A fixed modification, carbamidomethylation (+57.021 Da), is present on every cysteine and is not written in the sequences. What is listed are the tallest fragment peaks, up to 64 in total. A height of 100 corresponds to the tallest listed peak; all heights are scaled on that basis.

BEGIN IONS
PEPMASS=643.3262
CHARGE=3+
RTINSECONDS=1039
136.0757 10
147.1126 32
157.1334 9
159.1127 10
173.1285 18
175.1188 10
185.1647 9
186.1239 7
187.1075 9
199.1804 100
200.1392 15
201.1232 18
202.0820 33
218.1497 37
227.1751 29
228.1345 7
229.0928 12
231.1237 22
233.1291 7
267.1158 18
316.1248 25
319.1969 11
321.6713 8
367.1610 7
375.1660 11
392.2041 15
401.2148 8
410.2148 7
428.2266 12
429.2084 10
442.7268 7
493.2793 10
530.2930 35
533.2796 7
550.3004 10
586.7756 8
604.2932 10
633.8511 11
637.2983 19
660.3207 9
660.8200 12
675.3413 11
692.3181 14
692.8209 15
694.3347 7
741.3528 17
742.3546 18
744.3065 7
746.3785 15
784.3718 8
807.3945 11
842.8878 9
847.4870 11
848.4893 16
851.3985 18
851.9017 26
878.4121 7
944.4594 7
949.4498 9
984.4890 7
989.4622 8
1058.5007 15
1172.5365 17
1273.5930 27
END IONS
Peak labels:
147.1126 → y1 +K
218.1497 → y2 +A
319.1969 → y3 +T
530.2930 → y5 +PN
807.3945 → y7 +YN
944.4594 → y8 +H
1058.5007 → y10 +GG
1172.5365 → y11 +N
586.7756 → y11^2+
1273.5930 → y12 +T
637.2983 → y12^2+
851.3985 → y16^2+
227.1751 → b2 +IL
200.1392 → y2-18
201.1232 → y2-17
742.3546 → y14-17^2+
842.8878 → y16-17^2+
199.1804 → a2
202.0820 → internal-SN
228.1345 → internal-NI
229.0928 → internal-NN
316.1248 → internal-SNN
375.1660 → internal-YNP
429.2084 → internal-LSNN
136.0757 → imm(Y)
851.9017 → y16^2+ isotope
Suggested sequence: ILSNNITNGGHYNPNTAK (high)
PTMs: none; Chemical formula: C82H130N26O28; Calculated mass: 1926.9548 Da; Share of listed intensity explained: 58%; Bond coverage: 10 of 17; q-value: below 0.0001; Organism: Aliivibrio salmonicida; Observed mass: 1926.957 Da

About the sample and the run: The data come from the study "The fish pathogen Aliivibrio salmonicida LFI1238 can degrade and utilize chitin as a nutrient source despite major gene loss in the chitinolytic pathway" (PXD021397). Taxon: Aliivibrio salmonicida LFI1238. Protease: trypsin. Note that the data were acquired on Q Exactive with HCD fragmentation.